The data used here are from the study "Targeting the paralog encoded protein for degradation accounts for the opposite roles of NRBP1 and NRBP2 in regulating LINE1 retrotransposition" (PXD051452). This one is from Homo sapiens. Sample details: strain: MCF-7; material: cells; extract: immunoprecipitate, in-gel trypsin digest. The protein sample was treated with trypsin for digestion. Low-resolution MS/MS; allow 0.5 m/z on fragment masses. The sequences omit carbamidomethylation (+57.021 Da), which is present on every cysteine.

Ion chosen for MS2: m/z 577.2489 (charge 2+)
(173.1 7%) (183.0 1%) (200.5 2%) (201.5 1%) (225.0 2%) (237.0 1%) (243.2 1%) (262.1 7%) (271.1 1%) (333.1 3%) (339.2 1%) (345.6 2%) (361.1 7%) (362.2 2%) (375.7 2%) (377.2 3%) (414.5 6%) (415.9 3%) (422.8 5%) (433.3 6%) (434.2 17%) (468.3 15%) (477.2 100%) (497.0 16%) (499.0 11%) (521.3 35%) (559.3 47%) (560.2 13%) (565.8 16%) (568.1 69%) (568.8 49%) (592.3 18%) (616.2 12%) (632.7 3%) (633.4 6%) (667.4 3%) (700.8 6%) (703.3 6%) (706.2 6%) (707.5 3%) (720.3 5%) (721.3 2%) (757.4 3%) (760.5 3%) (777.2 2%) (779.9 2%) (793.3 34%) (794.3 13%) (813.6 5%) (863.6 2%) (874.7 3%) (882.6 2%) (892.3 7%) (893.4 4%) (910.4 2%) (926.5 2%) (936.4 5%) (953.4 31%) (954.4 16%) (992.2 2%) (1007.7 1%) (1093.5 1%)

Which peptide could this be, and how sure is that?
#1 SLCSNASGDSR, confident

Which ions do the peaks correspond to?
477.2: y9++, 568.1: precursor-H2O++, 521.3: y5, 793.3: y8, 953.4: y9, 592.3: y6, 434.2: y4, 954.4: y9 iso1, 468.3: y9-H2O++, 794.3: y8 iso1, 616.2: b6-NH3, 361.1: b3, 262.1: y2, 892.3: b9, 173.1: a2, 706.2: y7, 633.4: b6, 703.3: b7-NH3, 720.3: b7, 893.4: b9 iso1, 333.1: a3, 377.2: y3, 721.3: b7 iso1, 777.2: b8, 362.2: b3 iso1

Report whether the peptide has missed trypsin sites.
Missed sites: 0.

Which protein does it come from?
KN motif and ankyrin repeat domain-containing protein 2 (KANK2, Q63ZY3), residues 86 to 96.

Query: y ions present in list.
y2, y3, y4, y5, y6, y7, y8 and y9.